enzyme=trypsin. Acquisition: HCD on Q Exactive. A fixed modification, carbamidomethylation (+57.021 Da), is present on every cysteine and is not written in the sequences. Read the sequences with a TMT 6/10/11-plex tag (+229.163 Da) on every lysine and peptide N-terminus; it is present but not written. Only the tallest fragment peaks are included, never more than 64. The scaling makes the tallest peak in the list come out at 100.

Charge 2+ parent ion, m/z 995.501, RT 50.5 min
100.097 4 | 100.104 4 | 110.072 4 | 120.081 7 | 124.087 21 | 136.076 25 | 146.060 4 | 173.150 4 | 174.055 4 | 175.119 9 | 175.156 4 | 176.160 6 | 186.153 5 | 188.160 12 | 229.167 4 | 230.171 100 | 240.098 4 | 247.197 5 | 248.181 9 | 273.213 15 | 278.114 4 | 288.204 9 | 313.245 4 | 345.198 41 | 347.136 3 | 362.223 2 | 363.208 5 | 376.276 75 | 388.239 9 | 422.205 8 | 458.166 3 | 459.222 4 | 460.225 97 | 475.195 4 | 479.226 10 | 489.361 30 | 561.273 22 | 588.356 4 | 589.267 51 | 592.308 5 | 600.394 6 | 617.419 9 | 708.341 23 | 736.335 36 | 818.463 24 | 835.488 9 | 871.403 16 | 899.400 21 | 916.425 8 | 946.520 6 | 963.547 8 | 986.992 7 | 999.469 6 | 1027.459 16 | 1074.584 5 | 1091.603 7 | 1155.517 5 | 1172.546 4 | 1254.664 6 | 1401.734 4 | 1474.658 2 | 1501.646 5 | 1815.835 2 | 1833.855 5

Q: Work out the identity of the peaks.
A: 376.276 is y1+ +K; 489.361 is y2+ +L; 617.419 is y3+ +Q; 835.488 is y4+ +W[+31.9898]; 963.547 is y5+ +Q; 1091.603 is y6+ +Q; 1254.664 is y7+ +Y; 1401.734 is y8+ +F; 345.198 is b1+ +D; 460.225 is b2+ +D; 589.267 is b3+ +E; 736.335 is b4+ +F; 899.400 is b5+ +Y; 1027.459 is b6+ +Q; 1155.517 is b7+ +Q; 1501.646 is b9+ +W[+31.9898]Q; 600.394 is y3-NH3+; 818.463 is y4-NH3+; 946.520 is y5-NH3+; 1074.584 is y6-NH3+; 561.273 is a3+; 708.341 is a4+; 871.403 is a5+; 999.469 is a6+; 986.992 is parent-NH3++; 347.136 is internal QW[+31.9898]; 475.195 is internal QQW[+31.9898]; 120.081 is imm. F; 136.076 is imm. Y; 230.171 is tag ion

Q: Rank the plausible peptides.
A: DDEFYQQW[+31.9898]QLK
How sure: probable

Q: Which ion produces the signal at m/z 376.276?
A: The ion at m/z 376.276 is y1+, corresponding to the last residue (K), charge 1+.

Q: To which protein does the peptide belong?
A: Alpha-ketoglutarate-dependent dioxygenase FTO (Fto, Q8BGW1), residues 35 to 45.

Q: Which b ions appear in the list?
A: b1, b2, b3, b4, b5, b6, b7 and b9.